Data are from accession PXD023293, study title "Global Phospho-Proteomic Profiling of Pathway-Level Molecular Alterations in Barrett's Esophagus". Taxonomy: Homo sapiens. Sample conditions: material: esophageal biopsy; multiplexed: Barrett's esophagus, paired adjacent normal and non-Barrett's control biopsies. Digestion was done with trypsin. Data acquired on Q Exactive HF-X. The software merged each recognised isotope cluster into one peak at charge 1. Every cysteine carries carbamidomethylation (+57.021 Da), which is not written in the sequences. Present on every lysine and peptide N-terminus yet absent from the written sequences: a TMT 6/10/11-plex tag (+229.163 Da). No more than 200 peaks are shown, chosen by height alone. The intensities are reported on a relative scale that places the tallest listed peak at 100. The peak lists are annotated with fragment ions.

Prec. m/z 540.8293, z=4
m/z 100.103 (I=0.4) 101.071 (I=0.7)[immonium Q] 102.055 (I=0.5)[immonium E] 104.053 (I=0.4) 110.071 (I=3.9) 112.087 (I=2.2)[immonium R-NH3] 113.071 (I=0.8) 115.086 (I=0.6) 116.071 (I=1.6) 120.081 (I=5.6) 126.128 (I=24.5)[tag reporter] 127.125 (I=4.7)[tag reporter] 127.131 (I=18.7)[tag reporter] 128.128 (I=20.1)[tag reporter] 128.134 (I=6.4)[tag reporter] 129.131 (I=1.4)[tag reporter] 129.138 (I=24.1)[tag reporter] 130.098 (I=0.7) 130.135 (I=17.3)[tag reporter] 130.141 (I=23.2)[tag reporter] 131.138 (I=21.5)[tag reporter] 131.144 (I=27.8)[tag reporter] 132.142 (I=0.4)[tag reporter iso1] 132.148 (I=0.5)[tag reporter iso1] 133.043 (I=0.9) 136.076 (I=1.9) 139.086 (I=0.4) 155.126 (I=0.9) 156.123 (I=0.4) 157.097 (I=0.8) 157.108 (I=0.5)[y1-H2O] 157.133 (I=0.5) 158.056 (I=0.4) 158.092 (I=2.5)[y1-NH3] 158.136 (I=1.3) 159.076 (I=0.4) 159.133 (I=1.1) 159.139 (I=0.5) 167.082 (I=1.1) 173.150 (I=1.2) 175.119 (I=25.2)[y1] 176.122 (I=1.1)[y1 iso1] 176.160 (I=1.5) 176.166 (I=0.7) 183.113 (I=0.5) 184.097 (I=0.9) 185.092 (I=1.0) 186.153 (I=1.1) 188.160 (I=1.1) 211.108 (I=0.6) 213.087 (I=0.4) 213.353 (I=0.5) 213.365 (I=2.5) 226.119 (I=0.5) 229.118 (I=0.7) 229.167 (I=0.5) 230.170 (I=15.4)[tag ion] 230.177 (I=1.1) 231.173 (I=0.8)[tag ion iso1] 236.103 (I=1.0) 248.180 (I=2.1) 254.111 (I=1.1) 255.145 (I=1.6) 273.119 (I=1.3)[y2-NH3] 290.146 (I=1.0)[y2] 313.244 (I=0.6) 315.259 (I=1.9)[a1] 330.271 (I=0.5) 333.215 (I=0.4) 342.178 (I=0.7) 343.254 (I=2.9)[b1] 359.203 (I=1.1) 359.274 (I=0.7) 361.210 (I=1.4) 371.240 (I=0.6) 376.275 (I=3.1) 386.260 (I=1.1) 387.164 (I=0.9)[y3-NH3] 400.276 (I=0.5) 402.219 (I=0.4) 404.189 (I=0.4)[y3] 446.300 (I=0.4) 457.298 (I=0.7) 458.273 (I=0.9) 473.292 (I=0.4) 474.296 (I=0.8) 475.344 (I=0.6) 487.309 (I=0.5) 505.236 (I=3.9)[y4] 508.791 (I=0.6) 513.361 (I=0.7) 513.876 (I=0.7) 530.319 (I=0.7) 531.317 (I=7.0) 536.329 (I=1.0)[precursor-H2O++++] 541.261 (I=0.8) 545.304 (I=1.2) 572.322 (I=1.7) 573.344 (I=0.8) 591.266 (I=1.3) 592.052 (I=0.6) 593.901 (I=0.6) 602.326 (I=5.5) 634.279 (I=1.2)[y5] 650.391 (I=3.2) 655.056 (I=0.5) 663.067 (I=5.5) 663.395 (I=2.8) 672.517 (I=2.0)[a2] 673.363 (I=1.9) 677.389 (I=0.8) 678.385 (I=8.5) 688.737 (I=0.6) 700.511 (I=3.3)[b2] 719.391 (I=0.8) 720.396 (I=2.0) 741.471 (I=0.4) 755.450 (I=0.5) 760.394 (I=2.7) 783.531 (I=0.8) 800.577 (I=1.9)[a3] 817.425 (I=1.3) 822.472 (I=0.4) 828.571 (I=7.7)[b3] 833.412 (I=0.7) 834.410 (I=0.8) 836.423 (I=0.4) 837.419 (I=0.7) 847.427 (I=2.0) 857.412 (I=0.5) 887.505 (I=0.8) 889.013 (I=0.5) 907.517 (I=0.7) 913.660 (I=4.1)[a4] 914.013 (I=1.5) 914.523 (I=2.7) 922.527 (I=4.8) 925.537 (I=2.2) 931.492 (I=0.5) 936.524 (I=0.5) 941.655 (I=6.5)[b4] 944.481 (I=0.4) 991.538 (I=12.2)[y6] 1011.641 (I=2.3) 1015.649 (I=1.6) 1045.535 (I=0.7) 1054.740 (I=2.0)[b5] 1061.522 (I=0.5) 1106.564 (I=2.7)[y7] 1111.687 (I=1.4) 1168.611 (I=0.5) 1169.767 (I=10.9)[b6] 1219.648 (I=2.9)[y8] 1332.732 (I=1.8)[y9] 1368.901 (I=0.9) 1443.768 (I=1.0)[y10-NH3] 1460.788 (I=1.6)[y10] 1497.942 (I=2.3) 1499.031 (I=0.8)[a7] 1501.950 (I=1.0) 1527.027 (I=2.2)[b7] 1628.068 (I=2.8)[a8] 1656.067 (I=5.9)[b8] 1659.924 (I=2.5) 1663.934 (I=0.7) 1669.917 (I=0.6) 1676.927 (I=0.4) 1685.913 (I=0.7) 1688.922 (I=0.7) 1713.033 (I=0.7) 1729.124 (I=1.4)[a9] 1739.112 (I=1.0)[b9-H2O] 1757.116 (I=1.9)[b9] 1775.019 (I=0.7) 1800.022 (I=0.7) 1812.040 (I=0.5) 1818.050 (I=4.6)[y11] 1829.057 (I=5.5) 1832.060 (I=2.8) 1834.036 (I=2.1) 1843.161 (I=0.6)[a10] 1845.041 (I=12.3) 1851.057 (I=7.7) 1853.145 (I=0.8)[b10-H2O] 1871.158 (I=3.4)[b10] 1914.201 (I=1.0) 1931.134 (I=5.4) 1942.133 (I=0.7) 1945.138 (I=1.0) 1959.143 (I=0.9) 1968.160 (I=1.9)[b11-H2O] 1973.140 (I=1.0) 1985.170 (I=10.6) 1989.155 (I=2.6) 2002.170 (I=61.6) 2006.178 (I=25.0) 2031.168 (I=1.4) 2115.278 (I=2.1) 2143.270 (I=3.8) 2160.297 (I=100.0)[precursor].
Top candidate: LKQLIDKETNDR
Conf.: near certain
PTMs: only the fixed ones; Formula: C86[13C]12H169N22[15N]3O28; Calculated mass: 2159.2883 Da; Error: -0.1 ppm; Matched intensity: 59%; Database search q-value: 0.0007; From protein: Desmoplakin (DSP, P15924); Taxon: Homo sapiens; Measured neutral mass: 2159.288 Da; Order not shown by the fragments: none